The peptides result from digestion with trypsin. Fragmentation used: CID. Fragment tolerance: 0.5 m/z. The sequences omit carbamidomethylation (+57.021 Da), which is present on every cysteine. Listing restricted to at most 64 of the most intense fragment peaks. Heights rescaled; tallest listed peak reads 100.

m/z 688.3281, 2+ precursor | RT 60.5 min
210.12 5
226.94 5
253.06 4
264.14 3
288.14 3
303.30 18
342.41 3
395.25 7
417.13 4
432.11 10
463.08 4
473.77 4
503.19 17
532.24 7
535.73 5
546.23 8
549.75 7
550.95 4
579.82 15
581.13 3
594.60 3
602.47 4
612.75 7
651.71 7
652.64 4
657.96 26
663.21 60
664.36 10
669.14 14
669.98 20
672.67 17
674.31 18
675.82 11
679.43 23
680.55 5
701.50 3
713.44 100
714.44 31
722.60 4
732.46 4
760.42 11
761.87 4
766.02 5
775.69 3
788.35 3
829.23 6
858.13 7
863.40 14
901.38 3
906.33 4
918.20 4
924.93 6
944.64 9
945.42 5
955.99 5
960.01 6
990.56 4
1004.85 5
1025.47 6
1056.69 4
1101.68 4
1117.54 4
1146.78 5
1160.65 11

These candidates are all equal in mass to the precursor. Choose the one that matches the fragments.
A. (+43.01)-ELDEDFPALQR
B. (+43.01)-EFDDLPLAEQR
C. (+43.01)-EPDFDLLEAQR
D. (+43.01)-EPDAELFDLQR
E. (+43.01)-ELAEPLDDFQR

Answer: B, (+43.01)-EFDDLPLAEQR.

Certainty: 0.85
Identified fragments: 303.30 y2, 417.13 b3-H2O, 432.11 y3, 503.19 y4, 532.24 b4-H2O, 602.47 y10^2+, 663.21 b5, 664.36 b5 M+1, 679.43 precursor-H2O^2+, 713.44 y6, 714.44 y6 M+1, 760.42 b6, 944.64 b8